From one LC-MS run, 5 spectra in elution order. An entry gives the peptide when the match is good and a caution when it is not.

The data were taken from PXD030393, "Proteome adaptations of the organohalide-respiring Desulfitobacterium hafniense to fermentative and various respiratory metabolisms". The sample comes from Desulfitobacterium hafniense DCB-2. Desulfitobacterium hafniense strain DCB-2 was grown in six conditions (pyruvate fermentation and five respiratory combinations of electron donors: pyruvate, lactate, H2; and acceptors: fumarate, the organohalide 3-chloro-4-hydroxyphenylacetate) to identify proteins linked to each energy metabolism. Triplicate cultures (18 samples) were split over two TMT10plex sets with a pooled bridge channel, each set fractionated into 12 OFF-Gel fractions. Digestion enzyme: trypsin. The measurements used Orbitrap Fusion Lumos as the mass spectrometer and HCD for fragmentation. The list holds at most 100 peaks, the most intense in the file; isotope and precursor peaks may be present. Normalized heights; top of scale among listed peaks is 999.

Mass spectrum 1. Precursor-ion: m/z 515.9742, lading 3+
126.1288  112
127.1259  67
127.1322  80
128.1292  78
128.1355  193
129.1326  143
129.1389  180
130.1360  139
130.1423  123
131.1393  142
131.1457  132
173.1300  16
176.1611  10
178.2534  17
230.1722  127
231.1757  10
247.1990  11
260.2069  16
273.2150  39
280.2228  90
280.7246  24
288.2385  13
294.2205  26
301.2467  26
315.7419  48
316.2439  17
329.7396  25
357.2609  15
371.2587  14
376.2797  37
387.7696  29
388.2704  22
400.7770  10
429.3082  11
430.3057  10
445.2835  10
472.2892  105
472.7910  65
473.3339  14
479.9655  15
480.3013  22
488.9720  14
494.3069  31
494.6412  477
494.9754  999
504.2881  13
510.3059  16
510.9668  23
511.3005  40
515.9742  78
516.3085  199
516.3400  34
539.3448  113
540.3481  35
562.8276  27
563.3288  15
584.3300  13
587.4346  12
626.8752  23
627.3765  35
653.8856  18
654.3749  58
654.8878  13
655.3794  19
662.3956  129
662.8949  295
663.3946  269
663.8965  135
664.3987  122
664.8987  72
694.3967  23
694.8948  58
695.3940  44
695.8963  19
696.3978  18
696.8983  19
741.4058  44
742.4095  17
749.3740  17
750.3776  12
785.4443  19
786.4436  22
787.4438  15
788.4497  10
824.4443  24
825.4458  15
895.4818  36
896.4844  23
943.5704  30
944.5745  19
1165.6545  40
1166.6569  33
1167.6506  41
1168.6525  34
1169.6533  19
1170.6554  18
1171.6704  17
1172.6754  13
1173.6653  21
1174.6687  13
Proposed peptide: (+229.16)-K(+229.16)AM(+15.99)SDYK(+229.16)
Estimated probability: 0.90
Calculated monoisotopic mass: 1544.8841 Da; Share of listed intensity explained: 41%; Measured neutral mass: 1544.901 Da; Residues whose order the peaks leave open: none
Peak annotations:
126.1288  reporter
127.1259  reporter
127.1322  reporter
128.1292  reporter
128.1355  reporter
129.1326  reporter
129.1389  reporter
130.1360  reporter
130.1423  reporter
131.1393  reporter
131.1457  reporter
230.1722  intact tag
231.1757  intact tag isotope
294.2205  b1++
329.7396  b2++
376.2797  y1
494.6412  p-CH4SO+++
504.2881  b5++
515.9742  p+++
539.3448  y2
540.3481  y2 isotope
587.4346  b1
654.3749  y3
655.3794  y3 isotope
741.4058  y4
742.4095  y4 isotope
824.4443  y5-CH4SO
825.4458  y5-CH4SO isotope
895.4818  y6-CH4SO
896.4844  y6-CH4SO isotope
943.5704  b5-CH4SO
944.5745  b5-CH4SO isotope

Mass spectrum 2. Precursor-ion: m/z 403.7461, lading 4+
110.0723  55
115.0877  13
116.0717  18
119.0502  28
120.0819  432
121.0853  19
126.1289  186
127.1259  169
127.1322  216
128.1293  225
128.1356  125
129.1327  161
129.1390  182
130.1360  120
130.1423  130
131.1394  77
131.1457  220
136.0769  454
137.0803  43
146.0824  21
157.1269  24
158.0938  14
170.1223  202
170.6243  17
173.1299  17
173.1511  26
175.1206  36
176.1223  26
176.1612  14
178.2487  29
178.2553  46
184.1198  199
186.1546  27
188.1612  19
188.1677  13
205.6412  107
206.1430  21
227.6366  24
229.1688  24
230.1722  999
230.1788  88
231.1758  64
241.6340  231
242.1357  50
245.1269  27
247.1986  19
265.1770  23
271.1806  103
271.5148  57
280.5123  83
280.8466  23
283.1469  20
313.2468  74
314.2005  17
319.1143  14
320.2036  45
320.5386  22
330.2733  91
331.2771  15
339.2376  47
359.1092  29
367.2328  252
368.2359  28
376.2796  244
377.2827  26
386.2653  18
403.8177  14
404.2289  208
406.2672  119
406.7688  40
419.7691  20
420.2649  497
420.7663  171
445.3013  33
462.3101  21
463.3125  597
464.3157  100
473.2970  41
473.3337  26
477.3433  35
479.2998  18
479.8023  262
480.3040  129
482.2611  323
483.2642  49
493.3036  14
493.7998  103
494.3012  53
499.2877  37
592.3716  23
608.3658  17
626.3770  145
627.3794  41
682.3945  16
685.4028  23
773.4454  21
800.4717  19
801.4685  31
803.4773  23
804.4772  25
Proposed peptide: (+229.16)-HDK(+229.16)FYSK(+229.16)
Estimated probability: 0.90
Calculated monoisotopic mass: 1610.9389 Da; Share of listed intensity explained: 74%; Measured neutral mass: 1610.955 Da; Residues whose order the peaks leave open: none
Peak annotations:
110.0723  immonium H
120.0819  immonium F
121.0853  immonium F isotope
126.1289  reporter
127.1259  reporter
127.1322  reporter
128.1293  reporter
128.1356  reporter
129.1327  reporter
129.1390  reporter
130.1360  reporter
130.1423  reporter
131.1394  reporter
131.1457  reporter
136.0769  immonium Y
137.0803  immonium Y isotope
184.1198  b1++
230.1722  intact tag
231.1758  intact tag isotope
241.6340  b2++
242.1357  b2++ isotope
280.5123  b3+++
280.8466  b3+++ isotope
339.2376  a1
367.2328  b1
368.2359  b1 isotope
376.2796  y1
377.2827  y1 isotope
420.2649  b3++
420.7663  b3++ isotope
445.3013  y2-H2O
463.3125  y2
464.3157  y2 isotope
473.2970  internal DK(+229.16)
482.2611  b2
483.2642  b2 isotope
493.7998  b4++
494.3012  b4++ isotope
608.3658  y3-H2O
626.3770  y3
627.3794  y3 isotope
773.4454  y4

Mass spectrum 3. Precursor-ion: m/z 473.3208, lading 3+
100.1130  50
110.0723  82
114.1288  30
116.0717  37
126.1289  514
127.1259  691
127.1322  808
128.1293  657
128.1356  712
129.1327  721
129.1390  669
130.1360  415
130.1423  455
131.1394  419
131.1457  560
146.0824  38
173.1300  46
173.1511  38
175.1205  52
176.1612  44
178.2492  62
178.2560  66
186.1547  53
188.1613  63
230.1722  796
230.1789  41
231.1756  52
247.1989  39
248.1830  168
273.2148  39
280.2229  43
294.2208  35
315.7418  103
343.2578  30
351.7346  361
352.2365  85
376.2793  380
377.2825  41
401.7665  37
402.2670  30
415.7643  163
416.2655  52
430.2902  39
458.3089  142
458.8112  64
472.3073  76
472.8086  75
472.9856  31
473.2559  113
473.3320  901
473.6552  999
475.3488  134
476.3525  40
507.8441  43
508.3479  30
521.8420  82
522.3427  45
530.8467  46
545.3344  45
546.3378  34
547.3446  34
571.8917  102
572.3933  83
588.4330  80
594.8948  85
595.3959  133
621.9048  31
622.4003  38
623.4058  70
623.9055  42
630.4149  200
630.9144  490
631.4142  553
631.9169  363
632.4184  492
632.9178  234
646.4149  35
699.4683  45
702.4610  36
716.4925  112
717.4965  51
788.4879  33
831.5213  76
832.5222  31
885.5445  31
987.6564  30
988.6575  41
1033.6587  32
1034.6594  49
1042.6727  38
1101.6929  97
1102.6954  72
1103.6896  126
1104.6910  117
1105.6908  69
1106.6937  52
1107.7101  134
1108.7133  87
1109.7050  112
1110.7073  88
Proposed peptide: (+229.16)-GK(+229.16)ADLVK(+229.16)
Estimated probability: 0.35
Measured neutral mass: 1416.941 Da
Peak annotations:
126.1289  reporter
127.1259  reporter
127.1322  reporter
128.1293  reporter
128.1356  reporter
129.1327  reporter
129.1390  reporter
130.1360  reporter
130.1423  reporter
131.1394  reporter
131.1457  reporter
230.1722  intact tag
231.1756  intact tag isotope
376.2793  y1
377.2825  y1 isotope
415.7643  b4++
416.2655  b4++ isotope
475.3488  y2
476.3525  y2 isotope
521.8420  b6++
522.3427  b6++ isotope
588.4330  y3
1042.6727  b6

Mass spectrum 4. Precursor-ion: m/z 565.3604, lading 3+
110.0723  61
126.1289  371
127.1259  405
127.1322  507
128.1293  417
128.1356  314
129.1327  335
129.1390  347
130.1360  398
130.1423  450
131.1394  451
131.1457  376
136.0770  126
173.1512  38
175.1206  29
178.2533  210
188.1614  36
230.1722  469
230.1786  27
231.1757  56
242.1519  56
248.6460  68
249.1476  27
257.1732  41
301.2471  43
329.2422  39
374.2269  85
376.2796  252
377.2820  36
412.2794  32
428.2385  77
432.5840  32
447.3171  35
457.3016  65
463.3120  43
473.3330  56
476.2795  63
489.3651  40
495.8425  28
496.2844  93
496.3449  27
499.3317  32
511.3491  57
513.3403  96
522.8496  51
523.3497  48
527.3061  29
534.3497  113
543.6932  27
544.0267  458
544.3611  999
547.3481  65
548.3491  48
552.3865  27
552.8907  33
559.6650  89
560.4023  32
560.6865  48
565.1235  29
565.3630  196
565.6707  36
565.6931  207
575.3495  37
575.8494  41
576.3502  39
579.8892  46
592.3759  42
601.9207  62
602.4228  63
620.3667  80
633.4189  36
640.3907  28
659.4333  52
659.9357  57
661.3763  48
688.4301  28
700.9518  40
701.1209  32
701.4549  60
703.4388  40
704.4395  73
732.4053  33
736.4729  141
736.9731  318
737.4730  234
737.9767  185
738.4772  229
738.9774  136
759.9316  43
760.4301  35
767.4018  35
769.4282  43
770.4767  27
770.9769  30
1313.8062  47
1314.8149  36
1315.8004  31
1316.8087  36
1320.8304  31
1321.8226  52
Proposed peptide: (+229.16)-M(+15.99)DVLK(+229.16)VSAK(+229.16)
Estimated probability: 0.90
Calculated monoisotopic mass: 1693.0417 Da; Share of listed intensity explained: 56%; Measured neutral mass: 1693.059 Da; Residues whose order the peaks leave open: none
Peak annotations:
126.1289  reporter
127.1259  reporter
127.1322  reporter
128.1293  reporter
128.1356  reporter
129.1327  reporter
129.1390  reporter
130.1360  reporter
130.1423  reporter
131.1394  reporter
131.1457  reporter
230.1722  intact tag
231.1757  intact tag isotope
376.2796  y1
377.2820  y1 isotope
428.2385  b2-CH4SO
447.3171  y2
495.8425  y5++
496.3449  y5++ isotope
527.3061  b3-CH4SO
534.3497  y3
544.0267  p-CH4SO+++
552.3865  y6++
552.8907  y6++ isotope
565.3630  p+++
565.6931  p+++ isotope
601.9207  y7++
602.4228  y7++ isotope
633.4189  y4
640.3907  b4-CH4SO
659.4333  y8++
659.9357  y8++ isotope

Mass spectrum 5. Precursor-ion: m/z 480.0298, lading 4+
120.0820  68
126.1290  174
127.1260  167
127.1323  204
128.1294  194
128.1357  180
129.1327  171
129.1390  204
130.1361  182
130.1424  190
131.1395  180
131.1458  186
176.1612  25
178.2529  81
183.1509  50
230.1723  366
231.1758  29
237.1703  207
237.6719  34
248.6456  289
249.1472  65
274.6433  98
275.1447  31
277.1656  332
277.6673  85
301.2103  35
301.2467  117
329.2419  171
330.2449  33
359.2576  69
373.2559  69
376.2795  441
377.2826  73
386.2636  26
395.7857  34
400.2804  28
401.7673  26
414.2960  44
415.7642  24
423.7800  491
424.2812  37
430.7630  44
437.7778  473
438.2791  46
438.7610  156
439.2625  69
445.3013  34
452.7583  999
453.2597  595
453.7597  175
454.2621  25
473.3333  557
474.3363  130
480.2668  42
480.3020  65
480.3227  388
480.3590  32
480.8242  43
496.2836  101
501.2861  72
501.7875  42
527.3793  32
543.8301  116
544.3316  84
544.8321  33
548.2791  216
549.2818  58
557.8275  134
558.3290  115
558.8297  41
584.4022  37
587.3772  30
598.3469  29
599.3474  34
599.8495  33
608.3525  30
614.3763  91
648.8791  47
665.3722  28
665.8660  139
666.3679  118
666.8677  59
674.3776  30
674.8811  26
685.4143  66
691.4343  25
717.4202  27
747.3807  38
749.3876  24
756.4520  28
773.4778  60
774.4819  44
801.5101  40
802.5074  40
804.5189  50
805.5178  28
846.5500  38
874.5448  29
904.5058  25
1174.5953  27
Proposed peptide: none found
Measured neutral mass: 1916.090 Da